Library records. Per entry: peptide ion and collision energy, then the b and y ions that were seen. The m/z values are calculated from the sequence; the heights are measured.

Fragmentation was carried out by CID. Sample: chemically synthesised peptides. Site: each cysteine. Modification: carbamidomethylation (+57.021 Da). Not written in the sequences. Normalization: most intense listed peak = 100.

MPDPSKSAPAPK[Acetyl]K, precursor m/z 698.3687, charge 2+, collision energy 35
526.8086 [100] "y10++"
982.4662 [59] "b10+"
1052.6099 [58] "y10+"
414.2711 [49] "y3+"
584.3220 [49] "y11++"
582.3610 [38] "y5+"
632.8484 [32] "y12++"
740.4301 [26] "y7+"
344.1275 [18] "b3+"
814.3763 [17] "b8+"
653.3981 [16] "y6+"
625.3159 [15] "b12++"
656.3073 [14] "b6+"
1249.6245 [12] "b12+"
1167.6368 [11] "y11+"
868.5251 [9] "y8+"
317.2183 [5] "y2+"
955.5571 [5] "y9+"
528.2123 [4] "b5+"
1264.6896 [4] "y12+"
229.1005 [3] "b2+"
327.2027 [3] "y6++"
434.7662 [3] "y8++"
478.2822 [3] "y9++"
485.3082 [3] "y4+"
540.2631 [3] "b11++"
1079.5190 [3] "b11+"
743.3392 [2] "b7+"
911.4291 [2] "b9+"
328.6573 [1] "b6++"
370.7187 [1] "y7++"
372.1733 [1] "b7++"
441.1802 [1] "b4+"
491.7368 [1] "b10++"

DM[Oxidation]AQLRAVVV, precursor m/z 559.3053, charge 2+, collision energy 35
500.7658 [100] "b9++"
901.4560 [36] "b8+"
451.2317 [25] "b8++"
217.1547 [9] "y2+"
1000.5244 [4] "b9+"
731.3505 [3] "b6+"
802.3876 [3] "b7+"
401.6974 [2] "b7++"
543.3613 [2] "y5+"
575.2494 [2] "b5+"
656.4454 [2] "y6+"
855.5411 [2] "y8+"
462.1653 [1] "b4+"

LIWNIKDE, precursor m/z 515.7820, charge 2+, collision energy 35
804.3887 [100] "y6+"
227.1754 [25] "b2+"
402.6980 [21] "y6++"
618.3093 [14] "y5+"
391.1823 [13] "y3+"
384.7420 [8] "b6++"
640.3817 [8] "b5+"
263.0874 [7] "y2+"
459.2400 [7] "y7++"
504.2664 [7] "y4+"
413.2547 [5] "b3+"
442.2554 [5] "b7++"
883.5036 [5] "b7+"
768.4767 [4] "b6+"
527.2977 [2] "b4+"
917.4727 [2] "y7+"

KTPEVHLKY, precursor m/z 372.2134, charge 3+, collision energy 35
330.1974 [100] "y5++"
493.7689 [81] "y8++"
443.2451 [78] "y7++"
467.2794 [22] "b8++"
456.2453 [19] "b4+"
280.6632 [15] "y4++"
423.2602 [11] "y3+"
182.0812 [7] "y1+"
346.6899 [7] "b6++"
403.2320 [7] "b7++"
310.1761 [4] "y2+"
560.3191 [4] "y4+"